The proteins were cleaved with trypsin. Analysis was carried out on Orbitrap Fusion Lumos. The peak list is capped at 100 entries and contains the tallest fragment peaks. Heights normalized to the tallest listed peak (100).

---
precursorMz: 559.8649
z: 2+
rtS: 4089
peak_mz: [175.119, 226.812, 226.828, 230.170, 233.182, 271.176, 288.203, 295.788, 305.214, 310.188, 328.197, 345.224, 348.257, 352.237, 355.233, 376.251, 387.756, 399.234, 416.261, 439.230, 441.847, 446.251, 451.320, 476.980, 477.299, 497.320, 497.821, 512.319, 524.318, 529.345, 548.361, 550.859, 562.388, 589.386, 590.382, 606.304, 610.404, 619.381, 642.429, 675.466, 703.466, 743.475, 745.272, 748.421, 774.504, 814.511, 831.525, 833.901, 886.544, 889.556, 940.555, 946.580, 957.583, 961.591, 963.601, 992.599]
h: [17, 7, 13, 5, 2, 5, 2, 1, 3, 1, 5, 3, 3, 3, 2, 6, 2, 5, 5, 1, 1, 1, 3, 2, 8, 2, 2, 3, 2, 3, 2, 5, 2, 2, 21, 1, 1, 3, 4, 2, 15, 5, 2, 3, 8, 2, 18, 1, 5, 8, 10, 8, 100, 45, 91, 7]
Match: (tmtpro)-ATLLAGIR, almost certain, 99%
PTMs: a TMTpro tag on the N-terminus; Monoisotopic mass: 1117.7144 Da; Error: +0.8 ppm; Explained intensity: 30%; Cleavages seen: 7 of 7; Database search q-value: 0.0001; Order taken from the database: none
Fragment matches: 175.119 y1 | 288.203 y2 | 345.224 y3 | 416.261 y4 | 529.345 y5 | 642.429 y6 | 743.475 y7 | 376.251 b1 | 477.299 b2 | 590.382 b3 | 703.466 b4 | 774.504 b5 | 831.525 b6 | 271.176 y2-NH3 | 328.197 y3-NH3 | 399.234 y4-NH3 | 512.319 y5-NH3 | 348.257 a1 | 562.388 a3 | 550.859 p-H2O^2 | 355.233 LLAG internal | 305.214 cleaved tag